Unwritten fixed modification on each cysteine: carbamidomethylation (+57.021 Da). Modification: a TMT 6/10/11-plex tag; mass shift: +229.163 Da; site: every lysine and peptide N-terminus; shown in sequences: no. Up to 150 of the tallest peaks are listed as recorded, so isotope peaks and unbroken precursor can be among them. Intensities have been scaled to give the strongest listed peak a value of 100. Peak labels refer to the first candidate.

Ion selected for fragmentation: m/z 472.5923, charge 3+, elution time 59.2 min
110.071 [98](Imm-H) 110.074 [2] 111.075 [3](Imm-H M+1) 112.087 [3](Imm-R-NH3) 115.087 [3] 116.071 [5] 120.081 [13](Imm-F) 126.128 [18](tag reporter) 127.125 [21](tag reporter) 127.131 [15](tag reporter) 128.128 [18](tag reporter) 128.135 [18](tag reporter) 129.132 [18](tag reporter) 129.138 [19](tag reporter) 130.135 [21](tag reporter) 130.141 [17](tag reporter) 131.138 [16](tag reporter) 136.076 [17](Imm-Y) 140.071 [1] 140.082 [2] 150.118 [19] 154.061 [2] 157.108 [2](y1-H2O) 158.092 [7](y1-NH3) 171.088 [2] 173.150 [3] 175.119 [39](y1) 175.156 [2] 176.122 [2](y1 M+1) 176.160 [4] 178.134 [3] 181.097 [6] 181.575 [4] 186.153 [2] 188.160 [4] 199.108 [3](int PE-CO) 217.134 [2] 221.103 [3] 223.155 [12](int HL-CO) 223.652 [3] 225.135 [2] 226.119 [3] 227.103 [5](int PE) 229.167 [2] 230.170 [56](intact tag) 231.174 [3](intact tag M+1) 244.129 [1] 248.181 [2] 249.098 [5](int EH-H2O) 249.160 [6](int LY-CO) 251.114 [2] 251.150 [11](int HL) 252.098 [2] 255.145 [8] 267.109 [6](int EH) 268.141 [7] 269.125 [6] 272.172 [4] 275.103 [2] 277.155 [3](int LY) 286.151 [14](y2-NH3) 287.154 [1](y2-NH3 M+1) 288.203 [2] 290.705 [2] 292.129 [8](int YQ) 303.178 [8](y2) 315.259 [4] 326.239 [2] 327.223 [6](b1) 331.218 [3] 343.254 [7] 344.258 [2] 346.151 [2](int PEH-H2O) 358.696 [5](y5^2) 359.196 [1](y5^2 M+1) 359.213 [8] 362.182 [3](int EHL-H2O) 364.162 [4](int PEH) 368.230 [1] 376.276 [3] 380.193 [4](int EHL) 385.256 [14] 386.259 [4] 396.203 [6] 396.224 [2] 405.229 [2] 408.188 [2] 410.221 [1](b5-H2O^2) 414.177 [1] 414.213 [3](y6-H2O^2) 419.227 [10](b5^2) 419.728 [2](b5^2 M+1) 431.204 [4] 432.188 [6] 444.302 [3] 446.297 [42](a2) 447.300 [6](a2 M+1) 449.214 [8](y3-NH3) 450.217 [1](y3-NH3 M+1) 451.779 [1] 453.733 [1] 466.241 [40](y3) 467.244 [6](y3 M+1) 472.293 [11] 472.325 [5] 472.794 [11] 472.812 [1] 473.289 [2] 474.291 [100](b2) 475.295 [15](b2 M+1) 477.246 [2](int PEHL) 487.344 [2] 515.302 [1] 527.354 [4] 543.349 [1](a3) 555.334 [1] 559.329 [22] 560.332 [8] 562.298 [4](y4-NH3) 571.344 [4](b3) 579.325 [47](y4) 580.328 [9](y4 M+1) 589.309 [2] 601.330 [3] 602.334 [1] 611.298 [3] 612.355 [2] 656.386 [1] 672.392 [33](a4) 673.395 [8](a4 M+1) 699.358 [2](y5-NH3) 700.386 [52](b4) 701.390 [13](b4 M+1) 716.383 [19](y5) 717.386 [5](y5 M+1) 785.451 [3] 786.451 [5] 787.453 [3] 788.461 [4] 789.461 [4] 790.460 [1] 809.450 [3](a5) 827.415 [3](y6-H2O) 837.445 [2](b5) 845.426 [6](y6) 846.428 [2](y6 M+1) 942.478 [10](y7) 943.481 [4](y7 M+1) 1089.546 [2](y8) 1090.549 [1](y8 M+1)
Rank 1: PFPEHLYQR
Match confidence: 99%
Modifications: only the fixed ones
Formula: C64[13C]4H99N16[15N]O16
Intensity explained: 77%
Source protein: Dihydropyrimidinase-related protein 1 (Crmp1, P97427)
Residues: 473-481
Observed mass: 1414.755 Da

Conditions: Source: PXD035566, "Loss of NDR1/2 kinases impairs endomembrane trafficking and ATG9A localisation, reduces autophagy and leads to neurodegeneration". Biological source: Mus musculus. The sample: strain: C57BL/6J background; material: hippocampus; time: postnatal day 20; extract: total proteome (phospho-enrichment flow-through), high-pH reversed-phase fraction; tmt mix: 5 control and 5 Ndr1/2 double knockout hippocampi; fraction: high-pH fraction 4. Enzyme: trypsin. MS/MS on Orbitrap Eclipse, fragmentation by HCD.